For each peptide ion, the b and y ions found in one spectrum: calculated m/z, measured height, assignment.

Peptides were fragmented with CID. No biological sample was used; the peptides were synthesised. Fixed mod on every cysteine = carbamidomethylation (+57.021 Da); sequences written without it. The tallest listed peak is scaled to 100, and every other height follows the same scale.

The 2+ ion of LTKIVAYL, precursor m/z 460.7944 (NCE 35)
132.102 (I=6) = y1
215.139 (I=15) = b2
295.165 (I=45) = y2
343.234 (I=4) = b3
366.202 (I=31) = y3
395.247 (I=43) = b7(2+)
404.252 (I=4) = y7(2+)
456.318 (I=3) = b4
555.386 (I=57) = b5
578.355 (I=7) = y5
626.424 (I=46) = b6
706.450 (I=48) = y6
789.487 (I=100) = b7
807.497 (I=12) = y7

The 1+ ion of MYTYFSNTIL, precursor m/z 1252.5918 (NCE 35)
694.377 (I=4) = y6
706.291 (I=9) = b5
793.323 (I=7) = b6
857.440 (I=7) = y7
907.365 (I=9) = b7
958.488 (I=7) = y8
1008.413 (I=38) = b8
1121.551 (I=100) = y9

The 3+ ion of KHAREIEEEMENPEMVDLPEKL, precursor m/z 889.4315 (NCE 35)
260.197 (I=1) = y2
432.738 (I=1) = b7(2+)
486.292 (I=27) = y4
497.259 (I=3) = b8(2+)
561.781 (I=5) = b9(2+)
585.807 (I=5) = y10(2+)
599.376 (I=17) = y5
627.301 (I=6) = b10(2+)
642.829 (I=3) = y11(2+)
691.822 (I=21) = b11(2+)
714.403 (I=10) = y6
735.426 (I=2) = b6
748.844 (I=54) = b12(2+)
797.370 (I=6) = b13(2+)
813.472 (I=8) = y7
861.891 (I=10) = b14(2+)
864.469 (I=3) = b7
927.411 (I=12) = b15(2+)
944.512 (I=6) = y8
976.946 (I=23) = b16(2+)
993.511 (I=2) = b8
1034.459 (I=33) = b17(2+)
1073.555 (I=5) = y9
1091.001 (I=100) = b18(2+)
1122.554 (I=3) = b9
1139.528 (I=3) = b19(2+)
1170.608 (I=30) = y10
1201.067 (I=3) = y20(2+)
1204.049 (I=17) = b20(2+)
1253.594 (I=2) = b10
1269.596 (I=13) = y21(2+)
1284.650 (I=9) = y11
1382.637 (I=3) = b11
1413.693 (I=3) = y12
1496.680 (I=4) = b12
1544.734 (I=1) = y13

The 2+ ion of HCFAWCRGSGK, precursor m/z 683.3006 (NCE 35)
298.097 (I=33) = b2
348.188 (I=3) = y4
425.703 (I=1) = y7(2+)
445.165 (I=8) = b3
461.222 (I=2) = y8(2+)
504.289 (I=8) = y5
509.710 (I=2) = b7(2+)
516.202 (I=13) = b4
534.756 (I=2) = y9(2+)
538.221 (I=3) = b8(2+)
581.737 (I=10) = b9(2+)
610.248 (I=24) = b10(2+)
614.771 (I=100) = y10(2+)
664.320 (I=18) = y6
702.282 (I=6) = b5
850.399 (I=27) = y7
862.312 (I=5) = b6
921.436 (I=37) = y8
1018.413 (I=6) = b7
1068.504 (I=77) = y9
1075.435 (I=2) = b8
1162.467 (I=3) = b9
1219.488 (I=3) = b10
1228.535 (I=23) = y10

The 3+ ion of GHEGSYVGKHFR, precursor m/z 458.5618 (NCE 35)
175.119 (I=4) = y1
195.088 (I=20) = b2
230.127 (I=8) = y3(2+)
322.187 (I=8) = y2
324.130 (I=7) = b3
372.219 (I=3) = y6(2+)
381.152 (I=3) = b4
497.267 (I=3) = y8(2+)
525.778 (I=36) = y9(2+)
526.749 (I=5) = b10(2+)
587.341 (I=4) = y4
590.299 (I=100) = y10(2+)
600.283 (I=3) = b11(2+)
631.247 (I=8) = b6
644.363 (I=14) = y5
730.315 (I=5) = b7
743.431 (I=1) = y6
787.337 (I=3) = b8
915.432 (I=3) = b9

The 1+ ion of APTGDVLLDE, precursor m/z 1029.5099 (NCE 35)
442.193 (I=13) = b5
489.255 (I=2) = y4
541.262 (I=22) = b6
588.324 (I=4) = y5
654.346 (I=46) = b7
703.351 (I=1) = y6
760.372 (I=3) = y7
767.430 (I=66) = b8
861.420 (I=5) = y8
882.457 (I=100) = b9
958.473 (I=7) = y9

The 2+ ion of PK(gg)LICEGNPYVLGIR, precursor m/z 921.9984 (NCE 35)
288.203 (I=3) = y2
340.198 (I=22) = b2
345.224 (I=16) = y3
409.250 (I=2) = y7(2+)
453.282 (I=28) = b3
456.734 (I=2) = b7(2+)
458.309 (I=31) = y4
466.272 (I=1) = y8(2+)
494.782 (I=5) = y9(2+)
513.755 (I=4) = b8(2+)
557.377 (I=15) = y5
559.304 (I=2) = y10(2+)
562.282 (I=4) = b9(2+)
566.366 (I=36) = b4
639.319 (I=3) = y11(2+)
643.814 (I=10) = b10(2+)
693.348 (I=5) = b11(2+)
695.861 (I=4) = y12(2+)
720.440 (I=11) = y6
726.397 (I=15) = b5
749.890 (I=8) = b12(2+)
752.403 (I=5) = y13(2+)
778.401 (I=5) = b13(2+)
817.493 (I=95) = y7
834.943 (I=9) = b14(2+)
855.439 (I=40) = b6
873.472 (I=21) = y14(2+)
912.461 (I=94) = b7
931.536 (I=13) = y8
988.557 (I=80) = y9
1026.504 (I=42) = b8
1117.600 (I=41) = y10
1123.556 (I=4) = b9
1277.631 (I=100) = y11
1286.620 (I=8) = b10
1385.688 (I=26) = b11
1390.715 (I=57) = y12
1498.772 (I=14) = b12
1503.799 (I=63) = y13
1555.794 (I=2) = b13
1668.878 (I=7) = b14

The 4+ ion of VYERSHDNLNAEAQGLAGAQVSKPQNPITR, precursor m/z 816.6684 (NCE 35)
372.181 (I=2) = b9(3+)
386.690 (I=3) = b6(2+)
410.195 (I=3) = b10(3+)
413.233 (I=3) = y7(2+)
444.204 (I=8) = b7(2+)
465.928 (I=2) = y13(3+)
477.280 (I=5) = y8(2+)
486.303 (I=7) = y4
489.607 (I=1) = y14(3+)
501.225 (I=25) = b8(2+)
520.796 (I=5) = y9(2+)
548.283 (I=4) = b4
557.767 (I=21) = b9(2+)
562.261 (I=2) = b15(3+)
570.330 (I=6) = y10(2+)
588.995 (I=1) = y17(3+)
599.955 (I=1) = b16(3+)
600.346 (I=8) = y5
614.789 (I=46) = b10(2+)
623.634 (I=2) = b17(3+)
634.359 (I=10) = y11(2+)
635.315 (I=8) = b5
642.642 (I=7) = b18(3+)
650.307 (I=32) = b11(2+)
655.689 (I=2) = y19(3+)
666.321 (I=9) = b19(3+)
669.878 (I=13) = y12(2+)
679.368 (I=2) = y20(3+)
698.389 (I=56) = y13(2+)
709.007 (I=3) = b20(3+)
714.829 (I=78) = b12(2+)
717.382 (I=4) = y21(3+)
728.405 (I=4) = y6
733.907 (I=62) = y14(2+)
742.030 (I=13) = b21(3+)
750.347 (I=66) = b13(2+)
755.077 (I=6) = y22(3+)
771.040 (I=5) = b22(3+)
772.374 (I=15) = b6
790.449 (I=30) = y15(2+)
793.091 (I=7) = y23(3+)
825.458 (I=50) = y7
831.433 (I=2) = y24(3+)
842.887 (I=26) = b15(2+)
846.089 (I=1) = b24(3+)
877.120 (I=4) = y25(3+)
882.989 (I=58) = y17(2+)
887.401 (I=12) = b7
888.776 (I=6) = b25(3+)
899.429 (I=27) = b16(2+)
906.130 (I=3) = y26(3+)
918.508 (I=100) = y18(2+)
926.790 (I=9) = b26(3+)
934.948 (I=35) = b17(2+)
953.553 (I=9) = y8
958.164 (I=3) = y27(3+)
959.141 (I=2) = b27(3+)
963.459 (I=7) = b18(2+)
983.029 (I=59) = y19(2+)
996.836 (I=2) = b28(3+)
998.977 (I=29) = b19(2+)
1001.444 (I=19) = b8
1018.548 (I=42) = y20(2+)
1040.585 (I=20) = y9
1055.533 (I=6) = y29(3+)
1063.006 (I=14) = b20(2+)
1075.569 (I=44) = y21(2+)
1112.541 (I=11) = b21(2+)
1114.528 (I=10) = b9
1132.111 (I=5) = y22(2+)
1139.653 (I=7) = y10
1156.057 (I=10) = b22(2+)
1189.133 (I=4) = y23(2+)
1220.104 (I=3) = b23(2+)
1228.571 (I=3) = b10
1246.646 (I=2) = y24(2+)
1267.712 (I=3) = y11
1268.631 (I=6) = b24(2+)
1299.608 (I=2) = b11
1395.770 (I=1) = y13
1428.650 (I=2) = b12
1499.687 (I=2) = b13

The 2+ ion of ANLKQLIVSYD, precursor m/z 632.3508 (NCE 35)
297.108 (I=18) = y2
299.171 (I=2) = b3
384.140 (I=33) = y3
427.266 (I=2) = b4
440.784 (I=2) = b8(2+)
483.209 (I=41) = y4
484.300 (I=13) = b9(2+)
539.811 (I=8) = y9(2+)
555.325 (I=4) = b5
565.832 (I=11) = b10(2+)
596.293 (I=23) = y5
668.409 (I=16) = b6
709.377 (I=3) = y6
781.493 (I=59) = b7
837.435 (I=3) = y7
880.561 (I=100) = b8
965.530 (I=4) = y8
967.594 (I=24) = b9
1078.614 (I=3) = y9

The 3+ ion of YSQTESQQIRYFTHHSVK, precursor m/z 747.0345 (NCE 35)
251.103 (I=3) = b2
333.213 (I=2) = y3
354.693 (I=1) = y6(2+)
379.161 (I=2) = b3
428.227 (I=3) = y7(2+)
470.272 (I=7) = y4
480.209 (I=3) = b4
509.759 (I=1) = y8(2+)
587.809 (I=8) = y9(2+)
607.331 (I=5) = y5
609.251 (I=7) = b5
611.297 (I=3) = b10(2+)
644.352 (I=10) = y10(2+)
692.828 (I=26) = b11(2+)
696.284 (I=4) = b6
708.379 (I=13) = y6
766.362 (I=1) = b12(2+)
772.410 (I=8) = y12(2+)
815.926 (I=58) = y13(2+)
816.886 (I=13) = b13(2+)
824.342 (I=1) = b7
855.447 (I=4) = y7
880.447 (I=46) = y14(2+)
885.416 (I=4) = b14(2+)
930.971 (I=100) = y15(2+)
952.401 (I=2) = b8
953.945 (I=2) = b15(2+)
995.000 (I=38) = y16(2+)
997.461 (I=2) = b16(2+)
1018.510 (I=2) = y8
1038.516 (I=35) = y17(2+)
1046.995 (I=14) = b17(2+)
1065.485 (I=3) = b9